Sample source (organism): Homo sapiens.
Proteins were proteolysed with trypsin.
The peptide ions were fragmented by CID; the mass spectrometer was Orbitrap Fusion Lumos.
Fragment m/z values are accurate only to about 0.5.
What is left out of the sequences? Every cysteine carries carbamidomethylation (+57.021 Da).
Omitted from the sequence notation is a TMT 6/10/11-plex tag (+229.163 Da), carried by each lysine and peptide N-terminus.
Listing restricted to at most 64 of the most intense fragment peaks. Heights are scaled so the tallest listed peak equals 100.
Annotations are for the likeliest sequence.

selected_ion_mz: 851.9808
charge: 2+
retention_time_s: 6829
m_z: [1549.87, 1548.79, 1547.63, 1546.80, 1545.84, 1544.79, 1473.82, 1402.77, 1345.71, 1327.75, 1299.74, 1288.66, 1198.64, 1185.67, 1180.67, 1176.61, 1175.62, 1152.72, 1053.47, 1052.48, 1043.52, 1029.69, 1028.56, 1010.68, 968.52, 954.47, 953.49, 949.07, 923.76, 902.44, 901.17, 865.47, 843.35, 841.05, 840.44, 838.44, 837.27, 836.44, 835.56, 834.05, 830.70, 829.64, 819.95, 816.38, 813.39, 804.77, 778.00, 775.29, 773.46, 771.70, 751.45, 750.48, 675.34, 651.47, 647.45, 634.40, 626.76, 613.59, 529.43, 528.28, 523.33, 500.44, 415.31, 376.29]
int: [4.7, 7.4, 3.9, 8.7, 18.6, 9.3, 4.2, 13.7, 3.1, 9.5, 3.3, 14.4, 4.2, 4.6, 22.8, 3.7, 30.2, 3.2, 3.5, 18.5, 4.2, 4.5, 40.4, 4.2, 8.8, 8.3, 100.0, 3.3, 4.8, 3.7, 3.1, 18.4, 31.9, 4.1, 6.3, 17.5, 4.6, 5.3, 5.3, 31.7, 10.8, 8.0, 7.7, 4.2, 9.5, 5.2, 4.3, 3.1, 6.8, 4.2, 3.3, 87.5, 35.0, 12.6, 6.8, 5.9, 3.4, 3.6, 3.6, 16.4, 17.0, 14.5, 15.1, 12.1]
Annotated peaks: 376.29 (y1 +K) | 523.33 (y2 +F) | 651.47 (y3 +Q) | 750.48 (y4 +V) | 865.47 (y5 +D) | 1028.56 (y6 +Y) | 1175.62 (y7 +F) | 1288.66 (y8 +L) | 1402.77 (y9 +N) | 415.31 (b2 +AN) | 528.28 (b3 +L) | 675.34 (b4 +F) | 838.44 (b5 +Y) | 953.49 (b6 +D) | 1052.48 (b7 +V) | 1180.67 (b8 +Q) | 1327.75 (b9 +F) | 634.40 (y3-NH3) | 1010.68 (y6-H2O) | 500.44 (a3) | 647.45 (a4) | 1152.72 (a8) | 1299.74 (a9) | 843.35 (parent-H2O^2+) | 529.43 (b3 M+1) | 751.45 (y4 M+1) | 954.47 (b6 M+1) | 1029.69 (y6 M+1) | 1053.47 (b7 M+1) | 1176.61 (y7 M+1)
Possible sequences:
  ANLFYDVQFK, 99%
Modifications: only the fixed ones
Matched intensity: 72%
Bonds covered: 9 of 9
Protein match: ATP-dependent DNA helicase Q5 (RECQL5, O94762)
Location: 223-232
Species: Homo sapiens
Measured neutral mass: 1701.947 Da